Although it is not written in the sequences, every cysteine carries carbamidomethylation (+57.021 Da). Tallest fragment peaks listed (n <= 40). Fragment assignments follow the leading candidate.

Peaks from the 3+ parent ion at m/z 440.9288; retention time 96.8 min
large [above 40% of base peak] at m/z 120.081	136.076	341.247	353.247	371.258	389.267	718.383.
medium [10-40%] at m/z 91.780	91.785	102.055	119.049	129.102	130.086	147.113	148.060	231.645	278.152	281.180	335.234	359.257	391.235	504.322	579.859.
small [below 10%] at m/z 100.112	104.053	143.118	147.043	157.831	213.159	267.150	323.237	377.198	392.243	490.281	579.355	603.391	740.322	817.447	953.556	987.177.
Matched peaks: imm E at 102.055, imm M at 104.053, y1-H2O at 129.102, y1-NH3 at 130.086, imm Y at 136.076, y1 at 147.113, y2 at 278.152, b3 at 377.198, y3 at 391.235, b4 at 490.281, y4 at 504.322, y10^2 at 579.355, y10^2 M+1 at 579.859, y5 at 603.391, b6 at 718.383, b7 at 817.447
Leading candidate: YGRIVEVLLMK
Probability: 0.99
Elemental formula: C61H105N15O15S
Monoisotopic mass: 1319.7635 Da
Mass error: +0.8 ppm
Matched intensity: 38%
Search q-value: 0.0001
Protein match: RNA-binding motif protein, X chromosome (Rbmx, Q9WV02)
Neutral mass: 1319.765 Da

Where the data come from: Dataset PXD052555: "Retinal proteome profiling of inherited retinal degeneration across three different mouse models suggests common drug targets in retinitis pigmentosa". The sample originates from Mus musculus. Experimental condition: material: retina; genotype: wild type; health: healthy; time: postnatal day 38; setting: dark rearing to postnatal day 28, then cyclic light rearing for 9 days; sex: female. Digestion protease: trypsin. MS instrument: Q Exactive | fragmentation: HCD.